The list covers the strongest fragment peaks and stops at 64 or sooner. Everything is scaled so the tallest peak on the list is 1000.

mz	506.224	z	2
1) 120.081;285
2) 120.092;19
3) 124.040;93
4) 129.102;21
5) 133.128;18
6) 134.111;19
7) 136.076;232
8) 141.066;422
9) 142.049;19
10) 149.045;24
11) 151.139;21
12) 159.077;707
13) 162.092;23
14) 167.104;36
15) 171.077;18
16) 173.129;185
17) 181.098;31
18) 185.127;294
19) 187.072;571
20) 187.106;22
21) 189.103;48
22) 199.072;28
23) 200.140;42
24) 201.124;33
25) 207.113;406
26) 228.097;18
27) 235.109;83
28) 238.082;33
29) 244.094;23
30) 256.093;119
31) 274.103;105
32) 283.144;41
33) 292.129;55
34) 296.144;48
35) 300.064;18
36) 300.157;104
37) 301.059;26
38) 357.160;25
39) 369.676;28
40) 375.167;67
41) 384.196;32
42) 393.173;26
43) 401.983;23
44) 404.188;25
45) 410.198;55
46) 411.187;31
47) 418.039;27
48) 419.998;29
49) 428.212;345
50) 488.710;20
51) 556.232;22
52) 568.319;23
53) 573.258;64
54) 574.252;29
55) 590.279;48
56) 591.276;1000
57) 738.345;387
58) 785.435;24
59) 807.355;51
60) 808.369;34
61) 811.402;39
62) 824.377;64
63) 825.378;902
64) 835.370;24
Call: GESFYQDR(+10)
Posterior probability: 99%
Modifications: a heavy SILAC label on R8
Theoretical neutral mass: 1010.4333 Da
Matched intensity: 75%
Bonds covered: 6 of 7
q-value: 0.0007
From protein: Arginine--tRNA ligase, cytoplasmic (RARS1, P54136)
Protein positions: 334-341
Observed mass: 1010.433 Da
Residues the ladder does not order: G1-E2
Assignments:
1) 120.081;285 <F immonium>
2) 120.092;19 <n/a>
3) 124.040;93 <n/a>
4) 129.102;21 <n/a>
5) 133.128;18 <n/a>
6) 134.111;19 <n/a>
7) 136.076;232 <Y immonium>
8) 141.066;422 <n/a>
9) 142.049;19 <n/a>
10) 149.045;24 <n/a>
11) 151.139;21 <n/a>
12) 159.077;707 <a2>
13) 162.092;23 <n/a>
14) 167.104;36 <n/a>
15) 171.077;18 <n/a>
16) 173.129;185 <n/a>
17) 181.098;31 <n/a>
18) 185.127;294 <y1>
19) 187.072;571 <b2>
20) 187.106;22 <n/a>
21) 189.103;48 <n/a>
22) 199.072;28 <n/a>
23) 200.140;42 <n/a>
24) 201.124;33 <n/a>
25) 207.113;406 <internal-SF-CO>
26) 228.097;18 <n/a>
27) 235.109;83 <internal-SF>
28) 238.082;33 <n/a>
29) 244.094;23 <internal-QD>
30) 256.093;119 <b3-H2O>
31) 274.103;105 <b3>
32) 283.144;41 <n/a>
33) 292.129;55 <internal-YQ>
34) 296.144;48 <y4²⁺>
35) 300.064;18 <n/a>
36) 300.157;104 <y2>
37) 301.059;26 <n/a>
38) 357.160;25 <n/a>
39) 369.676;28 <y5²⁺>
40) 375.167;67 <n/a>
41) 384.196;32 <n/a>
42) 393.173;26 <n/a>
43) 401.983;23 <n/a>
44) 404.188;25 <y6-H2O²⁺>
45) 410.198;55 <y3-H2O>
46) 411.187;31 <y3-NH3>
47) 418.039;27 <n/a>
48) 419.998;29 <n/a>
49) 428.212;345 <y3>
50) 488.710;20 <n/a>
51) 556.232;22 <n/a>
52) 568.319;23 <n/a>
53) 573.258;64 <n/a>
54) 574.252;29 <y4-NH3>
55) 590.279;48 <n/a>
56) 591.276;1000 <y4>
57) 738.345;387 <y5>
58) 785.435;24 <n/a>
59) 807.355;51 <n/a>
60) 808.369;34 <n/a>
61) 811.402;39 <n/a>
62) 824.377;64 <n/a>
63) 825.378;902 <y6>
64) 835.370;24 <n/a>

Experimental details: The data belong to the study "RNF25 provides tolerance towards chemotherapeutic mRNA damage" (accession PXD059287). Sample organism: Homo sapiens. Sample conditions: strain: HAP1; material: cells; dose: 5 µM; time: 4 hours; extract: diGly (ubiquitin remnant) peptide enrichment. Digest: trypsin. Spectra were recorded on Q Exactive Plus using HCD fragmentation.